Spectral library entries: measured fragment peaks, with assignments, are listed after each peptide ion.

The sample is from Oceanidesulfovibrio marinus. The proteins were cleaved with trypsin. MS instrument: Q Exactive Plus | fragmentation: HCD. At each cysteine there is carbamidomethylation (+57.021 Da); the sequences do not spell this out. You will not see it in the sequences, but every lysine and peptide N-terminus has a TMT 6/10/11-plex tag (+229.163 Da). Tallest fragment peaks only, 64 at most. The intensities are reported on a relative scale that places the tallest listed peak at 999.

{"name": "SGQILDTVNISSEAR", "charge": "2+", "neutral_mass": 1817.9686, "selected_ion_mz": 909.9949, "mz": [101.107, 101.112, 101.163, 101.167, 101.219, 107.967, 110.071, 173.055, 175.119, 176.159, 220.597, 220.610, 227.491, 227.504, 227.616, 229.129, 230.170, 246.156, 248.180, 286.139, 301.141, 317.201, 374.223, 376.275, 444.265, 456.244, 474.287, 502.281, 520.754, 549.260, 559.291, 587.370, 615.366, 635.860, 728.449, 745.369, 776.389, 843.477, 846.418, 868.150, 868.486, 868.817, 878.456, 888.480, 889.486, 889.816, 890.150, 892.408, 900.986, 901.485, 944.518, 976.503, 1043.592, 1091.539, 1109.591, 1157.632, 1204.624, 1270.719, 1317.699, 1502.769, 1503.784, 1573.815, 1589.808, 1661.847], "intensity": [366, 217, 319, 171, 162, 128, 163, 101, 656, 135, 93, 381, 101, 106, 96, 135, 812, 809, 264, 184, 90, 429, 137, 260, 101, 132, 140, 495, 90, 218, 463, 116, 321, 94, 271, 97, 131, 864, 999, 190, 256, 171, 126, 121, 174, 187, 226, 90, 459, 661, 204, 685, 132, 242, 106, 215, 254, 130, 175, 97, 99, 155, 107, 483], "label": ["", "", "", "", "", "", "", "", "y1", "", "", "", "", "", "", "y2-NH3", "tag ion", "y2", "", "", "", "b1", "b2", "", "", "", "a3", "b3", "", "y5", "", "a4", "b4", "", "b5", "", "y7", "b6", "", "", "", "", "", "", "", "", "", "", "precursor-H2O++", "precursor-NH3++", "b7", "y9", "b8", "y10", "", "b9", "y11", "b10", "y12", "y14", "y14 isotope", "b13", "", ""]}
Confidence: 0.99

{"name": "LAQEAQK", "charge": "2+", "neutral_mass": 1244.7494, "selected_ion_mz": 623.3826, "mz": [112.087, 155.708, 155.716, 158.092, 175.119, 176.159, 188.159, 213.087, 230.170, 248.180, 272.136, 287.191, 315.259, 329.157, 343.254, 346.182, 358.229, 376.275, 414.290, 415.250, 433.296, 437.271, 490.265, 490.768, 498.219, 501.295, 504.334, 526.304, 528.334, 540.301, 542.349, 559.326, 575.370, 590.323, 590.826, 590.876, 600.783, 601.842, 613.809, 613.847, 614.337, 614.877, 615.369, 641.416, 642.421, 648.388, 671.391, 704.414, 717.369, 747.459, 769.477, 770.480, 832.473, 870.484, 887.472, 899.522, 903.508, 1015.535, 1016.607, 1086.572, 1087.451, 1087.583, 1090.628, 1091.646], "intensity": [51, 64, 55, 145, 267, 46, 51, 101, 648, 46, 48, 93, 111, 70, 204, 264, 52, 173, 129, 42, 59, 273, 114, 336, 43, 57, 64, 112, 133, 107, 78, 67, 127, 134, 999, 145, 78, 40, 41, 48, 53, 75, 60, 89, 116, 99, 83, 79, 43, 42, 52, 91, 89, 60, 53, 109, 149, 75, 50, 166, 41, 258, 107, 118], "label": ["", "", "", "", "", "", "", "", "tag ion", "", "", "", "a1", "", "b1", "", "", "y1", "b2", "", "", "", "", "", "", "", "y2", "", "", "", "b3", "", "y3", "", "", "", "", "", "", "", "", "", "", "", "", "", "b4", "y4", "", "", "", "", "y5", "b6", "", "", "y6", "", "", "", "", "", "", ""]}
Confidence: 0.99

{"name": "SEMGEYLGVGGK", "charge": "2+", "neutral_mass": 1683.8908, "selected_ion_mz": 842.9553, "mz": [136.076, 173.150, 175.119, 175.156, 176.159, 210.731, 210.744, 210.856, 210.869, 223.107, 230.170, 248.180, 272.171, 273.212, 289.207, 317.202, 367.228, 376.275, 381.163, 418.249, 433.296, 436.250, 446.244, 473.328, 489.358, 490.318, 518.222, 577.285, 589.388, 602.444, 634.306, 637.296, 646.408, 665.290, 705.389, 731.486, 735.354, 759.419, 759.493, 763.349, 784.363, 785.366, 812.358, 813.363, 815.349, 821.435, 821.771, 833.948, 872.503, 873.507, 898.419, 922.556, 926.412, 1020.577, 1039.496, 1096.515, 1108.620, 1195.586, 1239.660, 1368.701, 1455.735, 1526.770, 1527.772, 1528.774], "intensity": [87, 70, 71, 52, 91, 71, 55, 61, 52, 71, 999, 277, 179, 188, 53, 201, 51, 290, 178, 86, 204, 110, 394, 926, 91, 670, 196, 214, 137, 63, 94, 187, 485, 163, 57, 98, 61, 169, 224, 340, 59, 66, 104, 111, 48, 78, 65, 258, 60, 73, 48, 247, 277, 74, 234, 159, 159, 174, 113, 48, 88, 154, 313, 338], "label": ["imm. Y", "", "", "", "", "", "", "", "", "", "tag ion", "", "", "", "a1", "b1", "", "y1", "", "a2", "y2", "", "b2", "", "", "y3", "", "b3", "y4", "", "b4", "", "y5", "", "", "", "a5", "", "y6", "b5", "", "", "", "", "", "", "", "precursor-H2O++", "", "", "a6", "y7", "b6", "", "b7", "b8", "y9", "b9", "y10", "y11", "", "", "", ""]}
Confidence: 0.99

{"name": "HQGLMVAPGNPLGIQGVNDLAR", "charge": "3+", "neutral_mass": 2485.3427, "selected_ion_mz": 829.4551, "mz": [110.072, 155.081, 175.119, 183.149, 211.144, 224.103, 230.170, 235.119, 241.129, 246.156, 268.165, 269.124, 276.658, 319.202, 333.200, 340.161, 353.254, 359.240, 366.177, 367.229, 376.275, 381.250, 384.722, 398.720, 434.258, 448.255, 451.266, 462.234, 483.773, 495.287, 519.257, 536.283, 552.308, 588.310, 617.832, 621.363, 626.854, 665.393, 666.345, 666.855, 687.376, 714.386, 744.400, 752.401, 760.913, 781.395, 796.434, 798.445, 808.424, 812.473, 855.434, 872.458, 876.362, 894.479, 895.502, 965.520, 966.539, 985.543, 1042.564, 1122.554, 1155.650, 1234.658, 1252.702, 1520.816], "intensity": [54, 99, 174, 191, 78, 70, 142, 83, 184, 58, 146, 614, 79, 122, 496, 87, 80, 215, 100, 92, 85, 57, 92, 599, 148, 360, 60, 73, 275, 99, 73, 65, 100, 123, 270, 72, 292, 262, 78, 72, 54, 117, 413, 74, 172, 98, 326, 187, 155, 68, 141, 408, 81, 73, 447, 163, 999, 146, 678, 97, 90, 199, 346, 131], "label": ["imm. H", "int. PG", "y1", "int. PL-CO", "int. PL", "", "tag ion", "", "", "y2", "int. VAP", "int. PGN", "b3++", "", "b4++", "int. APGN", "", "y3", "int. PGNP", "b1", "", "int. PLGI", "", "b5++", "", "b6++", "", "", "b7++", "b2", "", "int. PGNPLG", "b3", "y5", "b10++", "", "y12++", "b4", "", "", "y6", "b12-NH3++", "y7", "y15-NH3++", "y15++", "", "b5", "", "", "", "y8-NH3", "y8", "", "", "b6", "", "b7", "y9", "y10", "", "y11", "b10", "y12", "y15"]}
Confidence: 0.99

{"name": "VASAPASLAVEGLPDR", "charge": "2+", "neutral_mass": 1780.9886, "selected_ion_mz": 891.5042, "mz": [112.087, 133.061, 158.092, 173.149, 175.119, 176.160, 204.098, 222.868, 222.882, 222.993, 230.170, 248.180, 301.243, 329.238, 370.172, 372.281, 376.275, 377.237, 387.199, 400.275, 423.235, 454.773, 473.255, 476.306, 477.223, 487.307, 499.298, 530.349, 540.334, 548.829, 557.304, 558.345, 602.371, 613.312, 663.326, 686.345, 704.324, 726.435, 776.374, 813.468, 827.479, 841.461, 856.453, 859.450, 859.941, 862.962, 870.483, 882.504, 926.552, 997.588, 1056.566, 1096.659, 1182.546, 1224.657, 1246.621, 1295.695, 1382.725, 1395.801, 1453.764, 1552.830, 1607.891, 1623.866, 1624.877, 1627.887], "intensity": [36, 74, 32, 34, 536, 52, 32, 39, 40, 33, 540, 58, 226, 501, 161, 41, 128, 31, 102, 289, 37, 35, 87, 38, 121, 280, 66, 93, 71, 36, 255, 437, 94, 31, 36, 29, 38, 32, 45, 37, 37, 50, 29, 226, 999, 28, 31, 52, 30, 59, 32, 34, 31, 353, 32, 67, 120, 45, 192, 38, 53, 75, 127, 65], "label": ["imm. R-NH3", "", "y1-NH3", "", "y1", "", "", "", "", "", "tag ion", "", "a1", "b1", "y3-NH3", "a2", "", "", "y3", "b2", "", "", "", "", "", "b3", "", "a4", "b4-H2O", "", "y5", "b4", "", "", "", "y6", "", "b6", "", "b7", "", "", "y8", "", "", "", "", "precursor-H2O++", "b8", "b9", "y10", "b10", "", "y12", "", "y13", "y14", "b13", "y15", "", "b15", "", "", ""]}
Confidence: 0.99